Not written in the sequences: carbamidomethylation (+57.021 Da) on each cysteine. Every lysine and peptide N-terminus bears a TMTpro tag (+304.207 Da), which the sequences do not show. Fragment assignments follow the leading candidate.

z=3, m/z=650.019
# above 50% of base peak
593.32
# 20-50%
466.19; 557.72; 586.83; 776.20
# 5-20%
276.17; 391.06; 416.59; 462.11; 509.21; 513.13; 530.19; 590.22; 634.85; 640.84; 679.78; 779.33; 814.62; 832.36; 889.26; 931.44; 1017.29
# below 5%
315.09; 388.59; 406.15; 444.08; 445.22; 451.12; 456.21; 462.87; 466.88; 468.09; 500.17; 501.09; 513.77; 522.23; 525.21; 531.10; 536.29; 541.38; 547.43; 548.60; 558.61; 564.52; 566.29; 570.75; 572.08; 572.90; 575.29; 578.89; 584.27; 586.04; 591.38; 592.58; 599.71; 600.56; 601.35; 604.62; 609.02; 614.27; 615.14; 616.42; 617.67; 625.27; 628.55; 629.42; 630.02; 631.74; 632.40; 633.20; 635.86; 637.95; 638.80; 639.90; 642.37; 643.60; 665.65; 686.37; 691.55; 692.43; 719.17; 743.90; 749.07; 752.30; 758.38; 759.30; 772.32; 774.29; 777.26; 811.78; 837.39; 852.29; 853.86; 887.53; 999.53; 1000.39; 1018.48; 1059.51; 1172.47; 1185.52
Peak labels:
  586.83 b8²⁺
  466.19 b6²⁺
  776.20 y6
  679.78 b9²⁺
  779.33 b11²⁺
  530.19 b7²⁺
  590.22 y5
  462.11 y4
  416.59 b5²⁺
  889.26 y7
  832.36 b5
  931.44 b6
  276.17 y2
  509.21 y8²⁺
  391.06 y3
  1059.51 b7
  777.26 y6 M+1
  444.08 y4-H2O
  591.38 y5 M+1
Candidate sequences:
- TPTDLVQLWQADTR | 99%
Modified residues: only the fixed ones | Formula: C80[13C]7H139N21[15N]2O27 | Calculated mass: 1947.0386 Da | Share of listed intensity explained: 43% | Bond coverage: 8 of 13 | Source protein: Ankyrin repeat domain-containing protein 2 (ANKRD2, Q9GZV1) | Protein positions: 315-328 | Taxon: Homo sapiens | Observed mass: 1947.035 Da

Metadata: Sample origin: Homo sapiens. Digestion was done with trypsin. Fragment spectra were generated by CID and measured on Orbitrap Fusion Lumos. The fragment scans are low resolution (about ±0.5 m/z).